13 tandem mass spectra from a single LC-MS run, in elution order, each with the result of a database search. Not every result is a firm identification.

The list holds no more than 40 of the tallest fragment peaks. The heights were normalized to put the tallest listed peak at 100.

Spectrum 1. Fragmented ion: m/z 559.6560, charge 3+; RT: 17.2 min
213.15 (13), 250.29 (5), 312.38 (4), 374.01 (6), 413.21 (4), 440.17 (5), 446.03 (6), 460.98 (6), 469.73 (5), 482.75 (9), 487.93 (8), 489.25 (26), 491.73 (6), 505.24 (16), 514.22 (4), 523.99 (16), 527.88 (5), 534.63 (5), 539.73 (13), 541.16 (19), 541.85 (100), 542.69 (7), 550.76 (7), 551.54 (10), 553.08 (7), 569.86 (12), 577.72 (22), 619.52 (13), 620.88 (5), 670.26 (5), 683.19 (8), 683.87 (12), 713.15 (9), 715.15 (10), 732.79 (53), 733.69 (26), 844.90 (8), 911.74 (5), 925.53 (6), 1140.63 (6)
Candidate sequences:
1. IVVQVEAAN[Deamidated]SKPHKR: 90%
Interpreted peaks: y13++ at 732.79; y13+++ at 489.25; y9++ at 505.24; y11++ or b12++ at 619.52; b2 at 213.15; y10++ at 569.86; y12++ at 683.19; y8-H2O++ at 460.98; b9 at 925.53; b11 at 1140.63; y8++ at 469.73; b3 at 312.38

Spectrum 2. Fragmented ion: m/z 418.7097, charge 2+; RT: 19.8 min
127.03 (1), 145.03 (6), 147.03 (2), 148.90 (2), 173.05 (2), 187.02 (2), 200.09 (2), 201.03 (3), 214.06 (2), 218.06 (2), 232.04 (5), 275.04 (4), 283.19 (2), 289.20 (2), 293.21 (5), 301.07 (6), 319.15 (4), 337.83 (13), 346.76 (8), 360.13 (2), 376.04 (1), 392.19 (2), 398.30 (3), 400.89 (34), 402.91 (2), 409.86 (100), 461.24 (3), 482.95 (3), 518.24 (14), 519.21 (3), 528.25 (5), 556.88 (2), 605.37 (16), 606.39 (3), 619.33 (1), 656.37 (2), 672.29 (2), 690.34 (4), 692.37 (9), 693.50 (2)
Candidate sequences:
1. SGSSGTAAAK: 99%
Interpreted peaks: prec-H2O++ at 409.86; y7 at 605.37; y6 at 518.24; y8-H2O++ at 337.83; y8 at 692.37; y8++ at 346.76; b4-H2O at 301.07; b2 at 145.03; b3 at 232.04; b4 at 319.15; b9 at 690.34; y7 isotope at 606.39; y6 isotope at 519.21; y5 at 461.24; y2-NH3 at 201.03; y4 at 360.13; y1 at 147.03; b9-H2O at 672.29; y3 at 289.20; b3-H2O at 214.06; y2 at 218.06; y2-H2O at 200.09; y8 isotope at 693.50; b8 at 619.33; b2-H2O at 127.03

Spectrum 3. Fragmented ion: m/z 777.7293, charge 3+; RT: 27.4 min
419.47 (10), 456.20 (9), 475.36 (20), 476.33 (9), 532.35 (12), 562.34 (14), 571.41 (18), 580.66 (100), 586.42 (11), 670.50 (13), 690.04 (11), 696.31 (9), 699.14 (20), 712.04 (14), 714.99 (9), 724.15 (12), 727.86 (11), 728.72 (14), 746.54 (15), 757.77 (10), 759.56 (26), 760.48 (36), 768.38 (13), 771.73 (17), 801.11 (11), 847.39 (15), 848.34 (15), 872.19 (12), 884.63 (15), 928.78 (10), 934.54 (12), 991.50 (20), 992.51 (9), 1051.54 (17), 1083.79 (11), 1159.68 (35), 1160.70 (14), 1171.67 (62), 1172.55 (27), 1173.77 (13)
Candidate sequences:
1. VTVC[Carbamidomethyl]KPAQTGEPAGSGDLSTVQK picked at isotope +1: 90%
Interpreted peaks: y12++ at 580.66; b11 at 1171.67; y12 at 1159.68; b11 isotope at 1172.55; y4 at 475.36; y10 at 991.50; b14++ at 699.14; y12-H2O++ or b5-NH3 at 571.41; prec-H2O+++ at 771.73; y8 at 847.39; y12 isotope at 1160.70; y5 at 562.34; b13++ at 670.50; y9 at 934.54; y18++ at 872.19; y15++ at 724.15; b14-H2O++ at 690.04; b11++ at 586.42; b22-H2O++ at 1083.79; b19++ at 928.78; y10 isotope at 992.51; y4 isotope at 476.33

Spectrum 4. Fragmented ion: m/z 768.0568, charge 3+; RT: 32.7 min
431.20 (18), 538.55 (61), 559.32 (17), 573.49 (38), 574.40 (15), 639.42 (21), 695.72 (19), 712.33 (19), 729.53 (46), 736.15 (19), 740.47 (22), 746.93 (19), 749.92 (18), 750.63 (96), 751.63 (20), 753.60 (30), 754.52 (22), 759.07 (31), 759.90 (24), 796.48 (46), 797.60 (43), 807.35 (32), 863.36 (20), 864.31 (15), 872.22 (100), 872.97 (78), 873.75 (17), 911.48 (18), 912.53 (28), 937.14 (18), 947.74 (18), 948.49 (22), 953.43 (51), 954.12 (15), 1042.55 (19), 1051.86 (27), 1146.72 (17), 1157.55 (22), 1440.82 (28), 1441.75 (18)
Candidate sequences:
1. TVETKPFPQGAPHN[Deamidated]GLEWHR: 70%
2. TVETKPFPQGAPHNGLEWHR picked at isotope +1: 10%
A deamidated peptide is hard to tell from a heavier isotope of the unmodified one.
Interpreted peaks (best match): y15++ at 872.22; y13++ at 750.63; b14++ at 753.60; y7 at 912.53; y18++ at 1051.86; y5 at 740.47; b6-NH3 at 639.42; y18-H2O++ at 1042.55; b4 at 431.20; b5 at 559.32; y9 at 1146.72

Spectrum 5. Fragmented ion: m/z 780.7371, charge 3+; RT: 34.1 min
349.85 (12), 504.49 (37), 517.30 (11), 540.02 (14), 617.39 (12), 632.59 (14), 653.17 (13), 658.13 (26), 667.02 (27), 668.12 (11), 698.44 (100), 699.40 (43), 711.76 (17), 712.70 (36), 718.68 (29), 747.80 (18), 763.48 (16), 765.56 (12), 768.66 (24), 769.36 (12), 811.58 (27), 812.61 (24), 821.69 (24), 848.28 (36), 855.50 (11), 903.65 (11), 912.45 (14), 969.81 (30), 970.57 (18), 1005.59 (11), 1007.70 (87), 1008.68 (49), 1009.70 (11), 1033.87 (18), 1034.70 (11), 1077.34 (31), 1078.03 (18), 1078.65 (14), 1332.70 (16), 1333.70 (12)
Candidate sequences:
1. VSSGADQ[Deamidated]GTDSAGKAPVLPQNALR: 40%
2. VSSGADQGTDSAGKAPVLPQNALR picked at isotope +1: 35%
3. VSSGADQGTDSAGKAPVLPQN[Deamidated]ALR: 10%
A deamidated peptide is hard to tell from a heavier isotope of the unmodified one.
Interpreted peaks (best match): y6 at 698.44; y9 at 1007.70; y9 isotope at 1008.68; y6 isotope at 699.40; y9++ at 504.49; y17++ at 848.28; y7 at 811.58; y22++ at 1078.03; y23+++ at 747.80; y14++ at 711.76; y18++ at 912.45; y12++ at 632.59; y10 at 1078.65; y15++ at 769.36; y6++ at 349.85; b17++ at 765.56; y18-H2O++ at 903.65; y20++ at 1005.59; b6 at 517.30

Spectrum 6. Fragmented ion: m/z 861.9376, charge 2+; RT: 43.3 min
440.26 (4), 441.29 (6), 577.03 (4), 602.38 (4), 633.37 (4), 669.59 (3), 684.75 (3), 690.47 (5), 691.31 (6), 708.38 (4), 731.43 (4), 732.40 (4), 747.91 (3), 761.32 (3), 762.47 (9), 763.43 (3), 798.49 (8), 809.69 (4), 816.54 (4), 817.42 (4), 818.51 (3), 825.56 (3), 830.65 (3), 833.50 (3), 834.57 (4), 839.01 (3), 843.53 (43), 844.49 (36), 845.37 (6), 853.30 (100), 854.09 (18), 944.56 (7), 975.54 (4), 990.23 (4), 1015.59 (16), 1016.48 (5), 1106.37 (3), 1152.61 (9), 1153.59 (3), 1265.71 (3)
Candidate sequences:
1. QITDLHANVETEAGPK: 99%
Interpreted peaks: prec-H2O++ at 853.30; y10 at 1015.59; b7-NH3 at 762.47; y11 at 1152.61; y9 at 944.56; b6-NH3 at 691.31; b4-NH3 at 441.29; b6-H2O at 690.47; y10 isotope at 1016.48; y7 at 731.43; y12++ at 633.37; b6 at 708.38; b9-NH3 at 975.54; y6 at 602.38; b4-H2O at 440.26; y11++ at 577.03; y11 isotope at 1153.59; b7-NH3 isotope at 763.43; y12 at 1265.71

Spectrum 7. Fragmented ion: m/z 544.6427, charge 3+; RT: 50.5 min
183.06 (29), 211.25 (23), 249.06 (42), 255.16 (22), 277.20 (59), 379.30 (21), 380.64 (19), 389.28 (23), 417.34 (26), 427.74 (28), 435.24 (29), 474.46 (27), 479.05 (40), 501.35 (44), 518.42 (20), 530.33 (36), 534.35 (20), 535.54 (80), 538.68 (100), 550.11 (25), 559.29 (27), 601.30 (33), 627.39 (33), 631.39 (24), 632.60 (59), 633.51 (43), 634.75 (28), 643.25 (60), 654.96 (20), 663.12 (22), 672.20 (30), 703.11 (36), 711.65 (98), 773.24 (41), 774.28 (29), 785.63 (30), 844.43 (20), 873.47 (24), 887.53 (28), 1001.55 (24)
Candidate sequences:
1. PLHSPIIDKIEVDR: 99%
Interpreted peaks: prec-H2O+++ at 538.68; y12++ at 711.65; y11++ at 643.25; b9++ at 501.35; b6-H2O at 627.39; b12++ at 672.20; a2 at 183.06; b4 at 435.24; b4-H2O at 417.34; b8 at 873.47; b9 at 1001.55; y5 at 631.39; y3 at 389.28; b2 at 211.25; b12-H2O++ at 663.12; y4 at 518.42

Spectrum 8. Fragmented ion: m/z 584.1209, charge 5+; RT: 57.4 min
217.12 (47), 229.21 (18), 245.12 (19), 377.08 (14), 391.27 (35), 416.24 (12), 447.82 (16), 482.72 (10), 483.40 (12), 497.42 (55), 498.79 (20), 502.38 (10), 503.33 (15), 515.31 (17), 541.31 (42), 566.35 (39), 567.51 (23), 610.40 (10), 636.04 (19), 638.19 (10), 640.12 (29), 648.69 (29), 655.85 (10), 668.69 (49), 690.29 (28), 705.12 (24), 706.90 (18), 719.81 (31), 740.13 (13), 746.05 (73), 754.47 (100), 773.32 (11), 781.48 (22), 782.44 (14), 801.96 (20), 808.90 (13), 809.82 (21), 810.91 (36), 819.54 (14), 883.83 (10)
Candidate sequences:
1. LDGREPILVSSGAIATGFPALGMPHRPR picked at isotope +1: 90%
Interpreted peaks: y14++ at 754.47; b9++ at 497.42; y12++ or b6 at 668.69; y15+++ or b10++ at 541.31; y10++ at 566.35; y15++ at 810.91; b7++ at 391.27; b13++ at 648.69; b14++ at 705.12; b7 at 781.48; b2 at 229.21; b8++ at 447.82; b17++ at 819.54; b7 isotope at 782.44

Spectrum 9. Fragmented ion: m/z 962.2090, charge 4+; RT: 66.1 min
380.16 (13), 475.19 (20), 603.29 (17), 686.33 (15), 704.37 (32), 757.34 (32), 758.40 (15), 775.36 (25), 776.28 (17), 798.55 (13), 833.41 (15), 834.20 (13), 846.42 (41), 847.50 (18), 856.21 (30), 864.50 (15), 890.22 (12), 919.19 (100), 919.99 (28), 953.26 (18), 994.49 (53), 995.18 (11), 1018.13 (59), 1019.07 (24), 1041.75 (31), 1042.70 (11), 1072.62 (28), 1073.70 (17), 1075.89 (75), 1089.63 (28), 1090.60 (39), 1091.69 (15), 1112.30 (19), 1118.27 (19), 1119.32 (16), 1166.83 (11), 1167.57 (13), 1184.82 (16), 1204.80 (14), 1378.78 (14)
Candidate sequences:
1. EYSLQTAALLPGMHPWVTSQYEHN[Deamidated]GSNASGGGVLDR picked at isotope +2: 85%
Interpreted peaks: b24+++ or y26+++ at 919.19; y29+++ at 1018.13; y28+++ at 994.49; b8-H2O at 846.42; b10 at 1090.60; b14++ at 757.34; b6-H2O at 704.37; y30+++ or b19++ at 1041.75; y12 at 1089.63; b10-H2O or y12-NH3 at 1072.62; b7-H2O at 775.36; b4-H2O at 475.19; y21++ at 1118.27; b8-H2O isotope at 847.50; y34+++ at 1184.82; b10 isotope at 1091.69; b8 at 864.50; y13 at 1204.80; b3 at 380.16; y22++ at 1166.83

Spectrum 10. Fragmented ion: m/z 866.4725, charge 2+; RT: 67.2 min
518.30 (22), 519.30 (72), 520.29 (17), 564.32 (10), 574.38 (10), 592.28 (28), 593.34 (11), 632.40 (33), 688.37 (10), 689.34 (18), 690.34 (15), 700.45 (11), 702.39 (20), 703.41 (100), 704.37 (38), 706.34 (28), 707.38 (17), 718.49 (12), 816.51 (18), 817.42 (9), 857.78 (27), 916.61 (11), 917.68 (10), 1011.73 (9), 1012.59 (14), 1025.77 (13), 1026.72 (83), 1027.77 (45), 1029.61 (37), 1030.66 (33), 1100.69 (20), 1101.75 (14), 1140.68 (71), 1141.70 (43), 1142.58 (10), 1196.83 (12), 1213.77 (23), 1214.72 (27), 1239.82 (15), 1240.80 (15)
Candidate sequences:
1. LDTYVNPLIAISQQ[Deamidated]R: 50%
2. LDTYVNPLIAISQ[Deamidated]QR: 45%
Too few site-determining ions to place the modification firmly.
Interpreted peaks (best match): y6 at 703.41; y9 at 1026.72; y4 at 519.30; y10 at 1140.68; y9 isotope at 1027.77; y10 isotope at 1141.70; y6 isotope at 704.37; b9 at 1029.61; y5 at 632.40; b5 at 592.28; b6 at 706.34; prec-H2O++ at 857.78; b11 at 1213.77; b10 at 1100.69; b6-NH3 at 689.34; y7 at 816.51; y4 isotope at 520.29; y11 at 1239.82; b10 isotope at 1101.75; b9-NH3 at 1012.59; b8 at 916.61; b5 isotope at 593.34; b6-H2O at 688.37; b5-H2O at 574.38; a5 at 564.32; y7 isotope at 817.42

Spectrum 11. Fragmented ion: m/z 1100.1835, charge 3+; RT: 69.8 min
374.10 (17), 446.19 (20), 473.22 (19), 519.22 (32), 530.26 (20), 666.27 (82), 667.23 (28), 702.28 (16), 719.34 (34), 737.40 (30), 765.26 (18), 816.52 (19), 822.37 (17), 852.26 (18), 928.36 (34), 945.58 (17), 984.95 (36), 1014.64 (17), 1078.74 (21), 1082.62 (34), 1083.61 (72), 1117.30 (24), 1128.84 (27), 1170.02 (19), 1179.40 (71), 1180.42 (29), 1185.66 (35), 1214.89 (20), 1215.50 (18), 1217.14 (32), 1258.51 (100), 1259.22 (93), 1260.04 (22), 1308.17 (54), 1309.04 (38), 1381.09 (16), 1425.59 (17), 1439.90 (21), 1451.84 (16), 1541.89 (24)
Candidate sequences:
1. EYEDM[Oxidation]VSATC[Carbamidomethyl]QLSGGLMSNHLVN[Deamidated]WLTPTK: 55%
2. EYEDM[Oxidation]VSATC[Carbamidomethyl]QLSGGLMSN[Deamidated]HLVNWLTPTK: 30%
3. EYEDM[Oxidation]VSATC[Carbamidomethyl]QLSGGLMSNHLVNWLTPTK picked at isotope +1: 5%
A deamidated peptide is hard to tell from a heavier isotope of the unmodified one.
Interpreted peaks (best match): y23++ at 1258.51; y21++ at 1179.40; y24++ at 1308.17; y18++ at 984.95; y17++ at 928.36; b4-H2O at 519.22; y20++ at 1128.84; y13 at 1541.89; y4 at 446.19; y22++ at 1214.89; b6-H2O at 765.26; b7-H2O at 852.26; b12-H2O at 1425.59

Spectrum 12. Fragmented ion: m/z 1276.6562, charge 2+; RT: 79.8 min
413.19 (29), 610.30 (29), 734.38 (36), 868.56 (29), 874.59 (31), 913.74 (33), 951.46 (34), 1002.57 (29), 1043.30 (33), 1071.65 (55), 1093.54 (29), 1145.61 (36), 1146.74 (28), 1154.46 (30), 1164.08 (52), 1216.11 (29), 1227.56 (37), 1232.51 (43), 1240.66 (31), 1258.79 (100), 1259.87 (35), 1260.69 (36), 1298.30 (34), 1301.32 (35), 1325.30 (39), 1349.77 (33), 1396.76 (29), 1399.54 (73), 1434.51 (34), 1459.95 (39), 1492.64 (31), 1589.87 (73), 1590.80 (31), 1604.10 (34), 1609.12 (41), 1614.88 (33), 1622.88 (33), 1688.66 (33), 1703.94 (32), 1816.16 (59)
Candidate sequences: none found

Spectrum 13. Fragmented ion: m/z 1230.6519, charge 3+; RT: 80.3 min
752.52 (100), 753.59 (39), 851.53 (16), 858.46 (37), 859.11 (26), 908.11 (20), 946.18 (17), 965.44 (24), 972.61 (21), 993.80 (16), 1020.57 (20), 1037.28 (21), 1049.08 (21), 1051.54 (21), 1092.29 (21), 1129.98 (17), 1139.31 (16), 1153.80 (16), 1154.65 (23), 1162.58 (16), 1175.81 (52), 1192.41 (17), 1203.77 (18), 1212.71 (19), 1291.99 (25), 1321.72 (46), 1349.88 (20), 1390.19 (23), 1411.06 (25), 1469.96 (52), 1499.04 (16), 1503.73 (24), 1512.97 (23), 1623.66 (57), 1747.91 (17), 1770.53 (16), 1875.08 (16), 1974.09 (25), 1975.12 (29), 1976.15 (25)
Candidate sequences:
1. VLTGISLWWFDQ[Deamidated]LSDIVPN[Deamidated]HLVSTDVPPVVQGR: 40%
2. VLTGISLWWFDQLSDIVPN[Deamidated]HLVSTDVPPVVQGR picked at isotope +1: 35%
A deamidated peptide is hard to tell from a heavier isotope of the unmodified one.
Interpreted peaks (best match): y7 at 752.52; b26++ at 1469.96; a10 at 1175.81; y7 isotope at 753.59; y16++ at 858.46; y25++ at 1411.06; y14 or y26++ at 1503.73; y11 at 1154.65; y17++ at 908.11; y13-NH3 at 1349.88; b10 at 1203.77; y8 at 851.53; b20++ at 1162.58; b20-H2O++ at 1153.80

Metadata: Taxonomy: Cutibacterium granulosum DSM 20700. Digestion was done with trypsin. The instrument was Orbitrap Fusion Lumos, and the fragmentation method was CID. Fragment m/z values are accurate only to about 0.5.